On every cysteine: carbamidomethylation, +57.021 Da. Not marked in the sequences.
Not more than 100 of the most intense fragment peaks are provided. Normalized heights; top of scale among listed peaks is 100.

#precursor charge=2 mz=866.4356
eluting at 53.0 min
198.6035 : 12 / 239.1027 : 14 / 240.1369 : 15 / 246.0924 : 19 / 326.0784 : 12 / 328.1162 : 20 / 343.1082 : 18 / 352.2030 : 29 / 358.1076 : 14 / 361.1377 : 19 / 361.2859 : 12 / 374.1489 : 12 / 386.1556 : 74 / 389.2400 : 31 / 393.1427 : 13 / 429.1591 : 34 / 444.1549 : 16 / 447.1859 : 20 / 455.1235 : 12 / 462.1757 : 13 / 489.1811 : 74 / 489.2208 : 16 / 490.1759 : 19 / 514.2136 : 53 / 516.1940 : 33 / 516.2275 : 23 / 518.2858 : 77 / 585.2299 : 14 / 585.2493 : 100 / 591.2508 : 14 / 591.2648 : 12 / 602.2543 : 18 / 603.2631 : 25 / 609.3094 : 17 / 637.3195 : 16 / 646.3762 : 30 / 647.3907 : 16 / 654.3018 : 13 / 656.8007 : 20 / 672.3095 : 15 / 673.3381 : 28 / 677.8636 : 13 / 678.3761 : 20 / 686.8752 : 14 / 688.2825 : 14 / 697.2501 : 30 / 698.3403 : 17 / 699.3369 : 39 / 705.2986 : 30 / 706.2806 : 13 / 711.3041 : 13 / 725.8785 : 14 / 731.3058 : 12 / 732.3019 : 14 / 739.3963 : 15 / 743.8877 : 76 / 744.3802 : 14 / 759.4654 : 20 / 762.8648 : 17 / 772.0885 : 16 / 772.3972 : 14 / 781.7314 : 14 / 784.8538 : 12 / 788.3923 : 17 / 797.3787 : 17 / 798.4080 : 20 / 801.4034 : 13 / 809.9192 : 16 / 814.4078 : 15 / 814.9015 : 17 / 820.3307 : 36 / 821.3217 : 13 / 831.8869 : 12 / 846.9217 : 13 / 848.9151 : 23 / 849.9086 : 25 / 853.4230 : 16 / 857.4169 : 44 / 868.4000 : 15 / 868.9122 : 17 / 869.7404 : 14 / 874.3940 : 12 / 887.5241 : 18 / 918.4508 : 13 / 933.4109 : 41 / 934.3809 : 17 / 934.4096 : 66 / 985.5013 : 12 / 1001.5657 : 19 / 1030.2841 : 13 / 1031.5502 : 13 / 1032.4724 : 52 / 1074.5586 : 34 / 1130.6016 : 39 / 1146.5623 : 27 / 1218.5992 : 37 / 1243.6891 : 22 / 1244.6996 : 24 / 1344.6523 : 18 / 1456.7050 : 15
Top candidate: unknown
Neutral mass: 1730.857 Da

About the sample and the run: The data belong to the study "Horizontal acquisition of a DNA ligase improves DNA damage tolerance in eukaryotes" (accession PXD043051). Taxonomy: Adineta vaga. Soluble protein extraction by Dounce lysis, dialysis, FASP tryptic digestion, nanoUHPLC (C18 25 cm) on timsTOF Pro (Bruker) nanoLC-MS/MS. Recorded for this sample: material: whole animal soluble protein extract. Digestion of the proteins employed trypsin. Spectra from timsTOF Pro.